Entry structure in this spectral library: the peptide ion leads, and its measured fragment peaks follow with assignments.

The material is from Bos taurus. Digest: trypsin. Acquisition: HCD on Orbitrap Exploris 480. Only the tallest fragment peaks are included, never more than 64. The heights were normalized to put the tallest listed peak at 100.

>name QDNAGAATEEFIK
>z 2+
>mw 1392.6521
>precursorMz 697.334
#m/e	RA	annotation
1150.574	16.4	y11
1116.451	8.8	b11-18
1078.459	9.2
1036.532	17.6	y10
969.387	14.1	b10-18
965.494	56.2	y9
908.473	19.8	y8
890.473	12.6
837.437	38.0	y7
766.398	21.9	y6
691.695	11.6
691.363	13.2
688.809	10.7
687.794	23.3
683.372	8.8
683.033	19.4
682.700	21.1
681.795	100.0
672.790	24.8
666.788	40.4
665.352	9.2	y5
657.782	12.7
651.780	14.7
536.308	11.9	y4
469.167	15.5	b5-17
452.141	14.2
424.144	9.9
412.146	22.0	b4-17
407.265	16.1	y3
358.136	17.3	b3
341.109	52.5	b3-17
315.203	9.8
271.140	8.8	AGAA internal
260.197	18.5	y2
244.093	30.7	b2
240.134	17.6
228.134	8.8
227.066	21.0	b2-17
226.118	11.7
226.082	10.8	b2-18
216.098	13.2	a2
215.139	8.9
213.087	9.7
211.144	10.2
200.139	21.0
200.103	38.4	AGA internal
198.087	9.8
187.144	8.7
183.076	15.1
181.097	8.6
181.061	9.2
175.119	36.4
169.097	26.8
158.092	8.8
155.081	11.1
147.113	45.5	y1
141.102	19.3
136.076	18.4
133.061	16.7
133.043	8.8
130.086	21.9	y1-17
129.102	53.1	y1-18
120.081	32.5	imm. F
110.071	20.1
Probability: 99%